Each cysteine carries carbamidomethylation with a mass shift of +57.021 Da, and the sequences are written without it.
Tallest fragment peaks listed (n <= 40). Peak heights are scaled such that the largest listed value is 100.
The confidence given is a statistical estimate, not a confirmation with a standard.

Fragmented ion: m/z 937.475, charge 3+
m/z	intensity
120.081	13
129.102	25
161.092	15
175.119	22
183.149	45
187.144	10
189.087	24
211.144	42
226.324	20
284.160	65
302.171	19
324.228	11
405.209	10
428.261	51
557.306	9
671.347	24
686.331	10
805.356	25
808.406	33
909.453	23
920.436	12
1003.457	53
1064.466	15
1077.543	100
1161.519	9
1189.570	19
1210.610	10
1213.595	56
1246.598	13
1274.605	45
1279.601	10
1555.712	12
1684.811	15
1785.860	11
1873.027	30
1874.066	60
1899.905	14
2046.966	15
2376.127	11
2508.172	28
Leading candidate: LTQDSRM[Oxidation]ESPIPILPLPTPDSETEK [good]
PTMs: oxidation on M7; Molecular formula: C121H200N30O44S; Theoretical neutral mass: 2809.4055 Da; Explained intensity: 26%; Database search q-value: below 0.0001; Residues whose order the peaks leave open: L1-S9, P15-L16, P17-T18, P19-K25
Peaks accounted for: y11 1213.595; y9 1003.457; b11 1274.605; y1-H2O 129.102; y7 805.356; b9 1064.466; internal IPI 324.228; b11-CH4SO 1210.610; b12++ 686.331; a2 187.144; b10 1161.519
Probable co-eluting peptide: STLMDTLFNTKFESDPATHNEPGVR [z=3] - y1 175.119; b2 189.087; b3 302.171; y4 428.261; y5 557.306; y6 671.347; y7 808.406; y8 909.453; y10 1077.543; y12 1279.601; y14 1555.712

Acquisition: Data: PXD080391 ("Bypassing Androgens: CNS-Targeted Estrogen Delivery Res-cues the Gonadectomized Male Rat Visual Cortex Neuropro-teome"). Sample from Rattus norvegicus. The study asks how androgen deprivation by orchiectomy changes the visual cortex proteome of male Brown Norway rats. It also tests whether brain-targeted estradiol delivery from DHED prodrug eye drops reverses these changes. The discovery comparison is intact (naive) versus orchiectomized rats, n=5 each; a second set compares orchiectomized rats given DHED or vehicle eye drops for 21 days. Sample details: strain: Brown Norway; material: visual cortex; treatment: orchiectomy. The sample was digested using trypsin. Mass spectrometer used: Orbitrap Exploris 480.